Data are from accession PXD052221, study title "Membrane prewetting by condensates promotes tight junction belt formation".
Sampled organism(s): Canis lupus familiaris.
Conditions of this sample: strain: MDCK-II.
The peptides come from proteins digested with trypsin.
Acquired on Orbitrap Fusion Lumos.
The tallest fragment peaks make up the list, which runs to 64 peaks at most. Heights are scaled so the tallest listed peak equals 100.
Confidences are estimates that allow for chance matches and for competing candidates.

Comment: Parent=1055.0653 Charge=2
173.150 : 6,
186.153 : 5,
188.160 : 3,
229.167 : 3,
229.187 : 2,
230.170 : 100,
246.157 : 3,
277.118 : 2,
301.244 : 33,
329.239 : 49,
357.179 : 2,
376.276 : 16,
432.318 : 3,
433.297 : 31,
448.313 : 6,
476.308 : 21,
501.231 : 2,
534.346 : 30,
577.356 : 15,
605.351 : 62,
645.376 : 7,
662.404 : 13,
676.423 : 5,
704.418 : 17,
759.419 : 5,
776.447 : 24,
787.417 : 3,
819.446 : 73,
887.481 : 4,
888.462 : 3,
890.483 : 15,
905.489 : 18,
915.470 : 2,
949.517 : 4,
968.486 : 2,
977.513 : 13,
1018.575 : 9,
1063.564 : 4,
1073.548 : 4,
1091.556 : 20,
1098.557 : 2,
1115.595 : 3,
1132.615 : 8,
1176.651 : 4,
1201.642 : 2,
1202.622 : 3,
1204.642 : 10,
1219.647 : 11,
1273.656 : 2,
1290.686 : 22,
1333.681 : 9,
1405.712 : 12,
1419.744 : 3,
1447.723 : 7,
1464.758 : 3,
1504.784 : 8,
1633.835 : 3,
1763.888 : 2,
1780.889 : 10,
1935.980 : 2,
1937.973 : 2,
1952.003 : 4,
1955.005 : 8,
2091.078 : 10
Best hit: [TMT6plex]-VFEVDASNLENQTGK[TMT6plex] 99%
Molecular formula: C86[13C]8H151N21[15N]2O31 | Calculated mass: 2108.1155 Da | Intensity explained: 91% | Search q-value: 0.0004
Annotation:
230.170	whole tag
277.118	internal FE
301.244	a(1)
329.239	b(1)
357.179	internal NLE
376.276	y(1)
433.297	y(2)
448.313	a(2)
476.308	b(2)
534.346	y(3)
577.356	a(3)
605.351	b(3)
645.376	y(4)-NH3
662.404	y(4)
676.423	a(4)
704.418	b(4)
759.419	y(5)-NH3
776.447	y(5)
819.446	b(5)
887.481	y(6)-H2O
888.462	y(6)-NH3
890.483	b(6)
905.489	y(6)
949.517	a(7)
977.513	b(7)
1018.575	y(7)
1063.564	a(8)
1073.548	b(8)-H2O
1091.556	b(8)
1115.595	y(8)-NH3
1132.615	y(8)
1176.651	a(9)
1201.642	y(9)-H2O
1202.622	y(9)-NH3
1204.642	b(9)
1219.647	y(9)
1273.656	y(10)-NH3
1290.686	y(10)
1333.681	b(10)
1405.712	y(11)
1447.723	b(11)
1504.784	y(12)
1633.835	y(13)
1780.889	y(14)